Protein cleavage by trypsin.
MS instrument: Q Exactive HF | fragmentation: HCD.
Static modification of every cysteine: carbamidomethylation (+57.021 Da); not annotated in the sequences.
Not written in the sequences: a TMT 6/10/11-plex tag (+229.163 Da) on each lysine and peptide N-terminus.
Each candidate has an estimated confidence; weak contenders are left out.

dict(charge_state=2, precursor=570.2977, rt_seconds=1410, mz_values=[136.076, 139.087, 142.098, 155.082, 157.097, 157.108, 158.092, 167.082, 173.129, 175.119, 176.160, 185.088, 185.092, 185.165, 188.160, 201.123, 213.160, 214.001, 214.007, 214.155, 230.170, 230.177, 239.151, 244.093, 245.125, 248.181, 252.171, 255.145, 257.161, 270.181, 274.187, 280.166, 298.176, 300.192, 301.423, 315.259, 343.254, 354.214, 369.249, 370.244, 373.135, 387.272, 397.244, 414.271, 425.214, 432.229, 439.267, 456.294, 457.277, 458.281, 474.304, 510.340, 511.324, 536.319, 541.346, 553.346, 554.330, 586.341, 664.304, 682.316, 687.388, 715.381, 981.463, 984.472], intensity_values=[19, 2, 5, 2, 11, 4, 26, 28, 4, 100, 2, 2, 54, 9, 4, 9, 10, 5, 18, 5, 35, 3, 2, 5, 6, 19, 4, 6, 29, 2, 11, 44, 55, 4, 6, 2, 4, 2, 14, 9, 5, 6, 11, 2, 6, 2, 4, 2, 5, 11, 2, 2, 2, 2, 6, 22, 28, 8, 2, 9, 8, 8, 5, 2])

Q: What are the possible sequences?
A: IDQEYSR
Confidence in the match: high, 95%

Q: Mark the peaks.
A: [(175.119, "y1"), (425.214, "y3"), (682.316, "y5"), (343.254, "b1"), (458.281, "b2"), (586.341, "b3"), (715.381, "b4"), (157.108, "y1-H2O"), (158.092, "y1-NH3"), (245.125, "y2-NH3"), (664.304, "y5-H2O"), (315.259, "a1"), (687.388, "a4"), (373.135, "internal-DQE"), (136.076, "Y immonium"), (230.170, "whole tag")]

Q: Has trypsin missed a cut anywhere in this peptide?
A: Zero missed sites.

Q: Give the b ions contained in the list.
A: b1, b2, b3 and b4.